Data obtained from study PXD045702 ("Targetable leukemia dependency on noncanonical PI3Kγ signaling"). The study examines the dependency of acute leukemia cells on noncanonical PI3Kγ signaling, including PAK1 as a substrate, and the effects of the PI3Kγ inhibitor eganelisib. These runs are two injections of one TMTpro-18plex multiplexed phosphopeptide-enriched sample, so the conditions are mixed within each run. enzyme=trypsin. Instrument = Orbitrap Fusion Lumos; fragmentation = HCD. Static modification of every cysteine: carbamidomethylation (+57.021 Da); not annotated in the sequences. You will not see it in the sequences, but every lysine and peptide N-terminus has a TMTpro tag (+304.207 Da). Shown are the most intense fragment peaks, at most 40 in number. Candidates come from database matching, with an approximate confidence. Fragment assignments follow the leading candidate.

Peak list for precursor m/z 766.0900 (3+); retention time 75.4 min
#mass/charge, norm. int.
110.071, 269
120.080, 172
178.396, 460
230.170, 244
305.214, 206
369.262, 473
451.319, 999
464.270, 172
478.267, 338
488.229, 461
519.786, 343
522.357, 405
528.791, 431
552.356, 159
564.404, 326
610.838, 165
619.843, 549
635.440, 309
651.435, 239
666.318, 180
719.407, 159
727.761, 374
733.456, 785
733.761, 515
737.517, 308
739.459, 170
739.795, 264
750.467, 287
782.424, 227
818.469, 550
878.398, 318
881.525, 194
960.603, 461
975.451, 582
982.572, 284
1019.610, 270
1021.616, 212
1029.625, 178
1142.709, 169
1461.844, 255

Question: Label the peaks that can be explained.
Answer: 451.319 -> y1, 818.469 -> b5, 619.843 -> b9-H3PO4 2+, 960.603 -> y6, 528.791 -> b7 2+, 522.357 -> y2, 519.786 -> b7-H2O 2+, 478.267 -> b6 2+, 635.440 -> y3, 750.467 -> y4, 110.071 -> immonium H, 782.424 -> b12-H3PO4 2+, 305.214 -> cleaved tag, 1029.625 -> y7-H3PO4, 1142.709 -> y8-H3PO4

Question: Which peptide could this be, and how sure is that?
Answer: SIQGQHTIS(ph)PLDLAK
How sure: 0.99